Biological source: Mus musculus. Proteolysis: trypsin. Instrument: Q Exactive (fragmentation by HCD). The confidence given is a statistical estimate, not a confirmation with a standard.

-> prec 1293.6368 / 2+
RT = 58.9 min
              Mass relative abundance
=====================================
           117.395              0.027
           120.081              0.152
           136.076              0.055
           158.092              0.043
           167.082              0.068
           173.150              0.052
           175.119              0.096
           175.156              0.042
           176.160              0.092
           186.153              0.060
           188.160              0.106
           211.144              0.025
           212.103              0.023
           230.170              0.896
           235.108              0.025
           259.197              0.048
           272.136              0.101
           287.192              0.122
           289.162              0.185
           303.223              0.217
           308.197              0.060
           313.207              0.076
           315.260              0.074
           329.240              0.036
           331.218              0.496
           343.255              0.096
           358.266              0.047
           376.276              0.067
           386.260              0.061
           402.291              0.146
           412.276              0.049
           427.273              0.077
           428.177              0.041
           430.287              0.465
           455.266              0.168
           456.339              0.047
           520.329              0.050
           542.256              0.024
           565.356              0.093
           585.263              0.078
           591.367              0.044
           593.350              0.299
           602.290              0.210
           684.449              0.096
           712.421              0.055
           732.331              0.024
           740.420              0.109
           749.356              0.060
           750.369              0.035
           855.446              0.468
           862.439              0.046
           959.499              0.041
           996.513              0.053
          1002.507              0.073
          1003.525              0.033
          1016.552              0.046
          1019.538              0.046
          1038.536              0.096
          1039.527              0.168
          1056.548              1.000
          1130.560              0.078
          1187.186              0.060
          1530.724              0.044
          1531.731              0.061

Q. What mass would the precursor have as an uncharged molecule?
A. 2585.259 Da [(m/z − 1.00728) × 2].

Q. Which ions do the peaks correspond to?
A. 175.12 (y1 +R), 289.16 (y2 +N), 602.29 (y5 +PSE), 749.36 (y6 +F), 862.44 (y7 +L), 959.50 (y8 +P), 1056.55 (y9 +P), 331.22 (b1 +(+229.16)-T), 430.29 (b2 +V), 593.35 (b3 +Y), 740.42 (b4 +F), 855.45 (b5 +D), 1002.51 (b6 +F), 1530.72 (b11), 158.09 (y1-NH3), 272.14 (y2-NH3), 585.26 (y5-NH3), 732.33 (y6-NH3), 1038.54 (y9-H2O), 1039.53 (y9-NH3), 412.28 (b2-H2O), 303.22 (a1), 402.29 (a2), 565.36 (a3), 712.42 (a4), 211.14 (internal PL), 308.20 (internal PPL), 428.18 (internal PSEN), 455.27 (internal PPLF), 120.08 (imm. F), 136.08 (imm. Y), 230.17 (intact tag), 1531.73 (b11+i)

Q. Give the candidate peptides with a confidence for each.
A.
1. (+229.16)-TVYFDFQVGEDPPLFPSENR (0.99)

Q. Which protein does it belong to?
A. Transmembrane emp24 domain-containing protein 7 (Tmed7, D3YZZ5), residues 121 to 140.

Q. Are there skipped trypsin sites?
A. No.

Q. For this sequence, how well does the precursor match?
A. The computed m/z is 1293.6393; the error is therefore -2.0 ppm.